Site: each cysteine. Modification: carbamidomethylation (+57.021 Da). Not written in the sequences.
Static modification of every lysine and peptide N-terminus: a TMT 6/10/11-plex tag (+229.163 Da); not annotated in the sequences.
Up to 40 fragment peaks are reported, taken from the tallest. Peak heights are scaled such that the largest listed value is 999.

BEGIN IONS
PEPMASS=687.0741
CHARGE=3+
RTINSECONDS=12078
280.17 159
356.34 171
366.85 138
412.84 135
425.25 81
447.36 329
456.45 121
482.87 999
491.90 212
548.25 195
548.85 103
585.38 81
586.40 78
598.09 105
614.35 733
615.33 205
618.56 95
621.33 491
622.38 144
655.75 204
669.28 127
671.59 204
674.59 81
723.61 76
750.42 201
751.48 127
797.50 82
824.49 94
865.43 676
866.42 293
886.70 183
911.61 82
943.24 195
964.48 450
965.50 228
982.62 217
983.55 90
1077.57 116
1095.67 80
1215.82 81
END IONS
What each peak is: 356.34 b5²⁺; 412.84 y11³⁺ or b6²⁺; 425.25 y3; 456.45 b7²⁺; 491.90 b8²⁺; 548.25 b9²⁺; 598.09 b10²⁺; 614.35 b4; 615.33 b4 M+1; 618.56 y11²⁺; 621.33 y5; 622.38 y5 M+1; 655.75 b11²⁺; 723.61 y13²⁺; 750.42 y6; 751.48 y6 M+1; 824.49 b6; 865.43 y7; 866.42 y7 M+1; 886.70 b15²⁺; 911.61 b7; 943.24 b16²⁺; 964.48 y8; 965.50 y8 M+1; 982.62 b8; 983.55 b8 M+1; 1077.57 y9; 1095.67 b9
Call: LTAVPLSALVDEPVHIR
Est. probability: 99%
Mods: only the fixed ones
Chemical formula: C91[13C]4H160N23[15N]O26
Calculated mass: 2058.2040 Da
Cleavages seen: 12 of 16
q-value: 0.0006
Species: Rattus norvegicus
Residues whose order the peaks leave open: L1-V4, P13-V14

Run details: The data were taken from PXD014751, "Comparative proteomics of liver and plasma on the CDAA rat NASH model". This one is from Rattus norvegicus. Experimental condition: strain: Han Wistar (RjHan:WI); time: 12 weeks on diet; diet: CDAA and CSAA animals mixed in one TMT plex. enzyme=trypsin. MS instrument: Orbitrap Fusion Lumos | fragmentation: CID. The fragment scans are low resolution (about ±0.5 m/z).